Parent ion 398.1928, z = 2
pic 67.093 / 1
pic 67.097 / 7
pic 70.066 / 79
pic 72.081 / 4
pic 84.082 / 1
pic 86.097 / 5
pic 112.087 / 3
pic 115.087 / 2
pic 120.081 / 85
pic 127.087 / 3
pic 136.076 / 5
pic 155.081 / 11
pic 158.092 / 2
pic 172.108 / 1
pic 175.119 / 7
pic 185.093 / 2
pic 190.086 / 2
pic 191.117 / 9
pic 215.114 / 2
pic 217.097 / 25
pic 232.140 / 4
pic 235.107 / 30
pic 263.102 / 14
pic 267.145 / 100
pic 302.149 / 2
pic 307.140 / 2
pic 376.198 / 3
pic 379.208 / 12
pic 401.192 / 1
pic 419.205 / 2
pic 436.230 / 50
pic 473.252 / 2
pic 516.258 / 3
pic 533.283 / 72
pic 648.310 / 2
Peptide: FDPGFGR (99%)
Formula: C37H50N10O10
Theoretical neutral mass: 794.3711 Da
Error: -0.1 ppm
Intensity explained: 87%
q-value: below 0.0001
Order taken from the database: none
Fragment assignments: 267.145 (y5^2+) | 120.081 (immonium F) | 70.066 (immonium P) | 533.283 (y5) | 436.230 (y4) | 235.107 (a2) | 263.102 (b2) | 379.208 (y3) | 155.081 (PG internal) | 175.119 (y1) | 232.140 (y2) | 127.087 (PG-CO internal) | 516.258 (y5-NH3) | 112.087 (immonium R-NH3) | 419.205 (y4-NH3) | 302.149 (PGF internal) | 158.092 (y1-NH3) | 648.310 (y6) | 215.114 (y2-NH3)

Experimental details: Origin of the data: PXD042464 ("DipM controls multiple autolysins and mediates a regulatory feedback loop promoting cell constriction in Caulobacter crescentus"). In terms of species, the sample is from Caulobacter vibrioides. Conditions of this sample: strain: NA1000 derivative; material: cells; extract: anti-FLAG co-immunoprecipitation after formaldehyde crosslinking. Protein cleavage by trypsin. The fragmentation method was HCD, and the measurements were made on Q Exactive Plus.